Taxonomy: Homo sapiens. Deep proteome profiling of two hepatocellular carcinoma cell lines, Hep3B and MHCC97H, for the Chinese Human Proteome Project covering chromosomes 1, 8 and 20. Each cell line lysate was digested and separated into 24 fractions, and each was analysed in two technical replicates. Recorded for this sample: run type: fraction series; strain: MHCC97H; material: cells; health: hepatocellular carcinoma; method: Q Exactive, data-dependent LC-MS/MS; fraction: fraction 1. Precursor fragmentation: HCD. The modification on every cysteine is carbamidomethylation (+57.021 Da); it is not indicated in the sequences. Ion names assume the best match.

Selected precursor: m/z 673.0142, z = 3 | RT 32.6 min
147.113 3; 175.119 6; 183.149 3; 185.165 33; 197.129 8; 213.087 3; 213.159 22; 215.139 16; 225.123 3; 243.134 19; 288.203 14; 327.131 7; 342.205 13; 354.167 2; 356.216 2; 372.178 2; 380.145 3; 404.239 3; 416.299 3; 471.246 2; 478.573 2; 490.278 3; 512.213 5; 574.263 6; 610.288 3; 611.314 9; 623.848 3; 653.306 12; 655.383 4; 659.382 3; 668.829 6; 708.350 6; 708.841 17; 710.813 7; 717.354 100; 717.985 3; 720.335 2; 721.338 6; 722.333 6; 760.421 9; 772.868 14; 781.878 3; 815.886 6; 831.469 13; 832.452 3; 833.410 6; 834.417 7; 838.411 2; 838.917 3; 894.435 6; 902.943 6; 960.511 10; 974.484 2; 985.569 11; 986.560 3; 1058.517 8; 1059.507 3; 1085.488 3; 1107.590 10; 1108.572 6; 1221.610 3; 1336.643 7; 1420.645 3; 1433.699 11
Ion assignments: y1 at 147.113, y3 at 416.299, y5 at 659.382, y6 at 760.421, y7 at 831.469, y8 at 960.511, y9 at 1107.590, y10 at 1221.610, y10++ at 611.314, y11 at 1336.643, y11++ at 668.829, y12 at 1433.699, y12++ at 717.354, y13++ at 781.878, y14++ at 838.411, y15++ at 902.943, b2 at 213.159, b3 at 342.205, y12-H2O++ at 708.350, y12-NH3++ at 708.841, y13-H2O++ at 772.868, y15-NH3++ at 894.435, a2 at 185.165, internal PN[Deamidated] at 213.087, internal LE-CO at 215.139, internal LE-H2O at 225.123, internal LE at 243.134, internal PN[Deamidated]N at 327.131, internal ELE-H2O at 354.167, internal LEL at 356.216, internal ELE at 372.178, y14++ iso1 at 838.917
Likeliest peptide: VLELEPN[Deamidated]NFEATNELRK (98%)
Mods: deamidation on N7 | Elemental formula: C88H141N23O31 | Mass error: +2.2 ppm | Protein: RNA polymerase II-associated protein 3 (RPAP3, Q9H6T3) | Location: 227-243 | Precursor neutral mass: 2016.021 Da